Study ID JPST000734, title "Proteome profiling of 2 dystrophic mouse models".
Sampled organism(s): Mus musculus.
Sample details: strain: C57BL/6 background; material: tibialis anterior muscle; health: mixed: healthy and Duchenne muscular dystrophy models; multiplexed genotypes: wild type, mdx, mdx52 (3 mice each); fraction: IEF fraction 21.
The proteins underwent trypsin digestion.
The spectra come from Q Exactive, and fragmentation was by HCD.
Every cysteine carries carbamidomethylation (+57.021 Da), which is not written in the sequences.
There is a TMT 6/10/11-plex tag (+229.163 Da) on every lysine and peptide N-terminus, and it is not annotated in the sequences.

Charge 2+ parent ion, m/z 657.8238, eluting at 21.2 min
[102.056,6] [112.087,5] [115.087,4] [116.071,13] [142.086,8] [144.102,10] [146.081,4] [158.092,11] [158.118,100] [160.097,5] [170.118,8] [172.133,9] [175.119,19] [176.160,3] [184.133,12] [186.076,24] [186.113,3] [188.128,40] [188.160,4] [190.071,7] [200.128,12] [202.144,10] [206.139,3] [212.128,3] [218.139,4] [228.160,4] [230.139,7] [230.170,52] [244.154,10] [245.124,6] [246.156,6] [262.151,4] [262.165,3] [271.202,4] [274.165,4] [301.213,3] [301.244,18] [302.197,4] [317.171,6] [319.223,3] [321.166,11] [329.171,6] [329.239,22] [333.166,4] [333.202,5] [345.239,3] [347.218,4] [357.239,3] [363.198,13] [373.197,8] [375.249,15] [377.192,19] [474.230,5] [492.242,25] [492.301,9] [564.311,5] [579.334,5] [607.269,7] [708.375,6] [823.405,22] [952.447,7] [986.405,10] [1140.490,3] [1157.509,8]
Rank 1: VYSEDETSR
Confidence: 99%
Other possibilities: none
Modified residues: only the fixed ones | Chemical formula: C52[13C]4H88N13[15N]O22 | Monoisotopic mass: 1313.6302 Da | Precursor error: +2.2 ppm | Share of listed intensity explained: 37% | Bond coverage: 8 of 8 | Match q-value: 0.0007 | Protein match: Growth factor receptor-bound protein 14 (Grb14, Q9JLM9) | Position in protein: 110-118 | Order not fixed by the main ion series: none
Peak labels:
[102.056,6] [Imm-E] [112.087,5] [Imm-R-NH3] [115.087,4] [unknown] [116.071,13] [unknown] [142.086,8] [unknown] [144.102,10] [unknown] [146.081,4] [unknown] [158.092,11] [y1-NH3] [158.118,100] [unknown] [160.097,5] [unknown] [170.118,8] [unknown] [172.133,9] [unknown] [175.119,19] [y1] [176.160,3] [unknown] [184.133,12] [unknown] [186.076,24] [unknown] [186.113,3] [unknown] [188.128,40] [unknown] [188.160,4] [unknown] [190.071,7] [unknown] [200.128,12] [unknown] [202.144,10] [unknown] [206.139,3] [unknown] [212.128,3] [unknown] [218.139,4] [unknown] [228.160,4] [unknown] [230.139,7] [unknown] [230.170,52] [tag ion] [244.154,10] [unknown] [245.124,6] [y2-NH3] [246.156,6] [unknown] [262.151,4] [y2] [262.165,3] [unknown] [271.202,4] [unknown] [274.165,4] [unknown] [301.213,3] [unknown] [301.244,18] [a1] [302.197,4] [unknown] [317.171,6] [unknown] [319.223,3] [unknown] [321.166,11] [unknown] [329.171,6] [unknown] [329.239,22] [b1] [333.166,4] [unknown] [333.202,5] [unknown] [345.239,3] [unknown] [347.218,4] [unknown] [357.239,3] [unknown] [363.198,13] [y3] [373.197,8] [unknown] [375.249,15] [unknown] [377.192,19] [unknown] [474.230,5] [y4-H2O] [492.242,25] [y4] [492.301,9] [b2] [564.311,5] [unknown] [579.334,5] [b3] [607.269,7] [y5] [708.375,6] [b4] [823.405,22] [b5] [952.447,7] [b6] [986.405,10] [y8] [1140.490,3] [unknown] [1157.509,8] [unknown]